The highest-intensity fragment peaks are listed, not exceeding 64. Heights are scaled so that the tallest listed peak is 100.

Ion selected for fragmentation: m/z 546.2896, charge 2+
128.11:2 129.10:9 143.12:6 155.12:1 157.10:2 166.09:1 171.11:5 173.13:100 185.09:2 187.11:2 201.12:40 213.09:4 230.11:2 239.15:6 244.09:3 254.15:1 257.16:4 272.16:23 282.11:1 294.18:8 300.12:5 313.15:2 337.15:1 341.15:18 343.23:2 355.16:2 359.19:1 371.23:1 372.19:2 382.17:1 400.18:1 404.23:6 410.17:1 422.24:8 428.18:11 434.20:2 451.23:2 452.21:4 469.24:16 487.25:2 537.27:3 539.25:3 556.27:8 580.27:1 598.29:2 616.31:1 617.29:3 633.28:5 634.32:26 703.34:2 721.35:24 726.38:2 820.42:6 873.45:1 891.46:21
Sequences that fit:
1. TVAVSPDQKF | confident
Calculated monoisotopic mass: 1090.5659 Da
Precursor mass error: -1.1 ppm
Matched intensity: 86%
Bond coverage: 8 of 9
Peak labels:
173.13,a2
201.12,b2
634.32,y5
721.35,y6
272.16,b3
891.46,y8
341.15,internal PDQ
469.24,internal PDQK
428.18,internal SPDQ
422.24,y3
294.18,y2
404.23,y3-H2O
143.12,internal VA-CO
820.42,y7
171.11,internal VA
300.12,internal SPD
213.09,internal PD
257.16,internal QK
537.27,y4
244.09,internal DQ
617.29,y5-NH3
185.09,internal SP
703.34,y6-H2O
343.23,a4
487.25,y9-NH3++
157.10,internal SP-CO
187.11,internal VS
372.19,internal DQK
282.11,internal SPD-H2O
254.15,b3-H2O
873.45,y8-H2O
616.31,y5-H2O
371.23,b4
166.09,y1

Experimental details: The biological source of the sample is Caenorhabditis elegans. Sample details: strain: syp-4::ha(ie29); gfp::cosa-1(meIs8); genotype: HA-tagged SYP-4, GFP-tagged COSA-1; material: meiotic nuclei from germline; time: young adult (48 hours after L1); medium: peptone-enriched nematode growth medium with E. coli OP50; treatment: bait: anti-HA antibody (SYP-4::HA); extract: anti-HA immunoprecipitation, in-gel digestion. The enzyme used for digestion was chymotrypsin.